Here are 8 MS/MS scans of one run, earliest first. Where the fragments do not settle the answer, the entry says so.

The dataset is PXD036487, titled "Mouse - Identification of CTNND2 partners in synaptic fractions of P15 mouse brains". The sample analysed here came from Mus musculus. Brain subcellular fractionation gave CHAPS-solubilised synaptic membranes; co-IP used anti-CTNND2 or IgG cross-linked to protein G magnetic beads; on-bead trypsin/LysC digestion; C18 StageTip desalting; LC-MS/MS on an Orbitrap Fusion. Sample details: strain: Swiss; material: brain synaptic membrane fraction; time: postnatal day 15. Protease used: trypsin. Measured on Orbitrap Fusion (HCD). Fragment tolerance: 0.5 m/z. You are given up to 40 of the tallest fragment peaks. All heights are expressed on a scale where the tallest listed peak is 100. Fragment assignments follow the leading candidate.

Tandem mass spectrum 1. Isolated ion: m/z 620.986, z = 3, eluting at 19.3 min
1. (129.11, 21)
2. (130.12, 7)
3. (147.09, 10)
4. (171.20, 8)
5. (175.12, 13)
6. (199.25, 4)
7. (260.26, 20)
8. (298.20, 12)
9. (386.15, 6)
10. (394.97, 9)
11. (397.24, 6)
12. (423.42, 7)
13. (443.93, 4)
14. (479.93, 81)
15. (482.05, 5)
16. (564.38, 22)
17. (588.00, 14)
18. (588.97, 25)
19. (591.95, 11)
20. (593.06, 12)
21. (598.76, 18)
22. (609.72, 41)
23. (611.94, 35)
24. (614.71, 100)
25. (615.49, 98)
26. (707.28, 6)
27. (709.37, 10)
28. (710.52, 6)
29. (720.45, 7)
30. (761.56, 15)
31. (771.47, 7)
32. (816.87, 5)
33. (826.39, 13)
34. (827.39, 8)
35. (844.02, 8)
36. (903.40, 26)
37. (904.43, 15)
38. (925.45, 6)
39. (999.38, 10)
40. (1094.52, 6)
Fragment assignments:
- 175.12: y1
- 423.42: y8(2+)
- 479.93: y9(2+)
- 720.45: y14(2+)
- 903.40: b8
- 614.71: b12(2+)
- 482.05: b14(3+)
- 844.02: b16(2+)
- 260.26: b4(2+) or y4(2+)
- 394.97: b7(2+) or y7(2+)
- 904.43: b8 13C
Plausible peptides:
1. QHRPTPADLGPGDTSRR	probable
Formula: C76H125N29O26; Calculated monoisotopic mass: 1859.9351 Da; Bond coverage: 6 of 16; Measured neutral mass: 1859.936 Da

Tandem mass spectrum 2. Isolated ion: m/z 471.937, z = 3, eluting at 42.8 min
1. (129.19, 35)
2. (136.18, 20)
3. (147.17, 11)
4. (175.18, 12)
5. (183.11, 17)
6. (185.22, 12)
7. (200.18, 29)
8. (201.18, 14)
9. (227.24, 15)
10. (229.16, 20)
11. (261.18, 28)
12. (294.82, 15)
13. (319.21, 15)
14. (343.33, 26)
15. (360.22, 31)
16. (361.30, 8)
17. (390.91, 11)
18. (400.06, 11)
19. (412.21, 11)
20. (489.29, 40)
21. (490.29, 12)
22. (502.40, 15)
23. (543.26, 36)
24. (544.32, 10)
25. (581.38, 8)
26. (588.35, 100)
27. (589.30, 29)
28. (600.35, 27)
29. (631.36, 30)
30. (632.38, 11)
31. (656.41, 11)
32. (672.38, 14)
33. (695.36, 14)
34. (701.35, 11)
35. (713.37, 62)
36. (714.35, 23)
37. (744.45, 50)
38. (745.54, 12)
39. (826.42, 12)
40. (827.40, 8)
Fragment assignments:
- 147.17: y1
- 261.18: y2
- 360.22: y3
- 489.29: y4
- 588.35: y5
- 294.82: y5(2+)
- 701.35: y6
- 600.35: b6
- 713.37: b7
- 826.42: b8
- 129.19: y1-H2O
- 695.36: b7-H2O
- 361.30: y3 13C
- 490.29: y4 13C
- 589.30: y5 13C
- 714.35: b7 13C
- 827.40: b8 13C
Plausible peptides:
1. GLKEGDLIVEVNK	secure
Formula: C62H108N16O21; Calculated monoisotopic mass: 1412.7875 Da; Bond coverage: 7 of 12; Measured neutral mass: 1412.789 Da

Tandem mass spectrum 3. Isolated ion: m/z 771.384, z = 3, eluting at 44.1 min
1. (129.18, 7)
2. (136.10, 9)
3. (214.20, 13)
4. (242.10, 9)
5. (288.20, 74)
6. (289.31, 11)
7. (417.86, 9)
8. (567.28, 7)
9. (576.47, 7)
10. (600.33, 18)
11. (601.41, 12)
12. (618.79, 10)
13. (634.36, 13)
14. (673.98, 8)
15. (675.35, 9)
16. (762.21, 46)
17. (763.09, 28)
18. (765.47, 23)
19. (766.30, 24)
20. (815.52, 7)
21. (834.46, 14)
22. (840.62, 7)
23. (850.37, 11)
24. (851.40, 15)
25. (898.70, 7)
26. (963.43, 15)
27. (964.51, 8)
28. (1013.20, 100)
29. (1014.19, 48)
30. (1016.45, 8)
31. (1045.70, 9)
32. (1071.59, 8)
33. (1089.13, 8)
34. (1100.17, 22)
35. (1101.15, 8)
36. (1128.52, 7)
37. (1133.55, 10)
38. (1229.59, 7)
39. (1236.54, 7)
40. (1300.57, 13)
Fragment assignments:
- 288.20: y2
- 634.36: y5
- 834.46: y7
- 417.86: y7(2+)
- 963.43: y8
- 1133.55: y10
- 567.28: y10(2+)
- 1071.59: y20(2+)
- 1100.17: y21(2+)
- 815.52: b9
- 1016.45: b11
- 1236.54: b13
- 618.79: b13(2+)
- 675.35: b14(2+)
- 1013.20: b20(2+)
- 765.47: prec-H2O(3+)
- 136.10: immonium Y
Plausible peptides:
1. IGGASSRGENSYGLETVCKDIR	probable
Formula: C95H158N30O35S; Calculated monoisotopic mass: 2311.1227 Da; Bond coverage: 10 of 21; Measured neutral mass: 2311.130 Da

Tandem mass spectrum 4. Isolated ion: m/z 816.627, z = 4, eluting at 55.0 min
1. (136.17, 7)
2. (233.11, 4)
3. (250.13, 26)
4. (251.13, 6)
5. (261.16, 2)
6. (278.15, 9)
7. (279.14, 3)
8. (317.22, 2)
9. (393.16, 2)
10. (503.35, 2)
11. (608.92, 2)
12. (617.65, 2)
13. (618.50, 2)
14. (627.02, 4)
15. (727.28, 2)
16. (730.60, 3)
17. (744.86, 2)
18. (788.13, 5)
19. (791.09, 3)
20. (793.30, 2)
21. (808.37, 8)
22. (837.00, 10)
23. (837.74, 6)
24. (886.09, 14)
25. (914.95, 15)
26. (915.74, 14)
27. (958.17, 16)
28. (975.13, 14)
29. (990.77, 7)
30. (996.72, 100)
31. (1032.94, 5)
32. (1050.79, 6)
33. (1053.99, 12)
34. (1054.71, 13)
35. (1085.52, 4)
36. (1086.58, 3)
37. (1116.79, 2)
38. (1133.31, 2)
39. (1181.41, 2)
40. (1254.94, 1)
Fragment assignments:
- 317.22: y3
- 730.60: y13(2+)
- 808.37: y14(2+)
- 744.86: y19(3+)
- 837.00: y21(3+)
- 886.09: y22(3+)
- 914.95: y23(3+)
- 958.17: y24(3+)
- 278.15: b2
- 393.16: b3
- 250.13: a2
- 136.17: immonium Y
Plausible peptides:
1. NYDESFFEDQVHHRPPASEYTM(ox)HLGLK	probable
Formula: C145H207N39O46S; Calculated monoisotopic mass: 3262.4778 Da; Bond coverage: 9 of 26; Measured neutral mass: 3262.479 Da

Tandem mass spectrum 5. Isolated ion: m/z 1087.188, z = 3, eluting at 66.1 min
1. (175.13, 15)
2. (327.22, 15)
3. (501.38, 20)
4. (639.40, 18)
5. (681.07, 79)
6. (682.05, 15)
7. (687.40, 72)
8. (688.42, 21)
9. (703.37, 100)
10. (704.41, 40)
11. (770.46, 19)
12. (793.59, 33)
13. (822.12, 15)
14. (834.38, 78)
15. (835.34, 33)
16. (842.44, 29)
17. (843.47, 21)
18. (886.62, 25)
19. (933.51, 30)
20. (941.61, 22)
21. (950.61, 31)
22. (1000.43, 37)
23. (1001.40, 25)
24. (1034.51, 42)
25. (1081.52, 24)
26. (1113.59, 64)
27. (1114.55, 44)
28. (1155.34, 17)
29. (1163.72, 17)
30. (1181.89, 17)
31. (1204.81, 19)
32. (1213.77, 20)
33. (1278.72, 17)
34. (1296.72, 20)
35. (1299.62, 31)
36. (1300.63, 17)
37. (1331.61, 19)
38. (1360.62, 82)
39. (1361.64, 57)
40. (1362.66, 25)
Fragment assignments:
- 175.13: y1
- 687.40: y6
- 834.38: y7
- 933.51: y8
- 1034.51: y9
- 1360.62: y12
- 681.07: y12(2+)
- 1000.43: b10
- 1299.62: b13
- 793.59: b16(2+)
- 822.12: b17(2+)
- 886.62: b18(2+)
- 950.61: b19(2+)
- 1213.77: b24(2+)
- 941.61: b19-H2O(2+)
- 1204.81: b24-H2O(2+)
- 1113.59: b11 or b22(2+)
- 1155.34: b23-H2O(2+) or b23-NH3(2+)
- 1081.52: prec-H2O(3+)
- 688.42: y6 13C
- 835.34: y7 13C
- 1001.40: b10 13C
- 1300.63: b13 13C
- 1361.64: y12 13C
Plausible peptides:
1. AADGPGDRFIIGESQAGEQPTQTVM(ox)PGQVMR	uncertain
2. AADGPGDRFIIGESQAGEQPTQTVMPGQVM(ox)R	uncertain
Measured neutral mass: 3258.542 Da

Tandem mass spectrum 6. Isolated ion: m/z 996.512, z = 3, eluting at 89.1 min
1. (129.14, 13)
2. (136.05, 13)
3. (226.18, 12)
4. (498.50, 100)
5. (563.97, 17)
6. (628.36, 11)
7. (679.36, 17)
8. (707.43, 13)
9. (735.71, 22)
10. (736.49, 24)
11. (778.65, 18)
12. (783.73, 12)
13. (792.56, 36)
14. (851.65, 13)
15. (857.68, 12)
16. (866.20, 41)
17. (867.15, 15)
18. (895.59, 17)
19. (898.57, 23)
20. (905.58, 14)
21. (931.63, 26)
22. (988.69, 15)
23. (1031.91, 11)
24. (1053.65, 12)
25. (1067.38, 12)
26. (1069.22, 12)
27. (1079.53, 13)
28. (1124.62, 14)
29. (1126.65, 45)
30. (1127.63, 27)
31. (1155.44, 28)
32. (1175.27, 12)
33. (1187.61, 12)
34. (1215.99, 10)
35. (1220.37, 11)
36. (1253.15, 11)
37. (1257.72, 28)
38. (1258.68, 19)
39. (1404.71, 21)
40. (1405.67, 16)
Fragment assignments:
- 898.57: y10
- 498.50: y11(2+)
- 1126.65: y12
- 563.97: y12(2+)
- 1257.72: y13
- 1404.71: y14
- 1155.44: y23(2+)
- 679.36: b6
- 707.43: b13(2+)
- 735.71: b14(2+)
- 792.56: b15(2+)
- 866.20: b16(2+)
- 931.63: b17(2+)
- 129.14: y1-H2O
- 1127.63: y12 13C
- 1258.68: y13 13C
- 1405.67: y14 13C
Plausible peptides:
1. MTTTEDPKGPQVQGLFMMPPAGVGLGSLK	probable
Formula: C131H215N33O40S3; Calculated monoisotopic mass: 2986.4966 Da; Bond coverage: 8 of 28; Measured neutral mass: 2986.514 Da

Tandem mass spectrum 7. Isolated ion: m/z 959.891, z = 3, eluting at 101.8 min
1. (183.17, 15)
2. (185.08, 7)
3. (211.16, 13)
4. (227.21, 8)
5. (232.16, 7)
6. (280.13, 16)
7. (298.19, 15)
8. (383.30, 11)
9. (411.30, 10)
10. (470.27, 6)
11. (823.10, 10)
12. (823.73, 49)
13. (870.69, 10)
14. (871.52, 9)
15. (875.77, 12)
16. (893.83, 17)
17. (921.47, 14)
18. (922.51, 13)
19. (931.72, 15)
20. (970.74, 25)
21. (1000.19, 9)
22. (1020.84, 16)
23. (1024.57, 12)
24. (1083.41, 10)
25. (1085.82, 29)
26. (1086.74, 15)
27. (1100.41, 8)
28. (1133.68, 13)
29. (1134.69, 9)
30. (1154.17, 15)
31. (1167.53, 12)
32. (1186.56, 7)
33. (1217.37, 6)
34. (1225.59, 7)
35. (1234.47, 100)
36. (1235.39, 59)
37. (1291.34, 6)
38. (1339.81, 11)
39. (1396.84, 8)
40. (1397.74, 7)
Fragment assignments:
- 870.69: y16(2+)
- 970.74: y18(2+)
- 1085.82: y20(2+)
- 1234.47: y23(2+)
- 298.19: b3
- 411.30: b4
- 183.17: b2-H2O
- 280.13: b3-H2O
- 383.30: a4
- 921.47: y17(2+) or b9-NH3
Plausible peptides:
1. LSPLPSLMVVTPLAQIKQPMTLGTITK	probable
Formula: C131H229N31O36S2; Calculated monoisotopic mass: 2876.6483 Da; Bond coverage: 5 of 26; Measured neutral mass: 2876.651 Da

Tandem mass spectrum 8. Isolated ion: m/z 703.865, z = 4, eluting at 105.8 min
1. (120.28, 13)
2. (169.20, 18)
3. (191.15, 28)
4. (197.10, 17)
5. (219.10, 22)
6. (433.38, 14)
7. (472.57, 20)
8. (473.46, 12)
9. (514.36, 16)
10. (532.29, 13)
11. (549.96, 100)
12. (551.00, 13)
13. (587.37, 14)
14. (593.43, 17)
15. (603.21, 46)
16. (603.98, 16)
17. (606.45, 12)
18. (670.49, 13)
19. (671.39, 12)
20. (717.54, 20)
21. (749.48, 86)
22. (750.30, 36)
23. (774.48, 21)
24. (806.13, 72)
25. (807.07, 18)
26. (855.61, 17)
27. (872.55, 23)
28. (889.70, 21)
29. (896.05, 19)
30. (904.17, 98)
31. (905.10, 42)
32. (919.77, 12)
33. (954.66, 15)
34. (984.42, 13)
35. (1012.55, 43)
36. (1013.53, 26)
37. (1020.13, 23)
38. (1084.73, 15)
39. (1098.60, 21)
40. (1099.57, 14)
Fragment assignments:
- 984.42: y8
- 670.49: y11(2+)
- 749.48: y13(2+)
- 806.13: y14(2+)
- 855.61: y15(2+)
- 904.17: y16(2+)
- 603.21: y16(3+)
- 954.66: y17(2+)
- 1020.13: y18(2+)
- 1084.73: y19(2+)
- 219.10: b2
- 433.38: b4
- 532.29: b5
- 774.48: b7
- 514.36: b5-H2O
- 191.15: a2
- 120.28: immonium F
Plausible peptides:
1. AFITVLEMTPVLGTEIINYRDGM(ox)GR	secure
Formula: C124H202N32O38S2; Calculated monoisotopic mass: 2811.4299 Da; Bond coverage: 12 of 24; Measured neutral mass: 2811.431 Da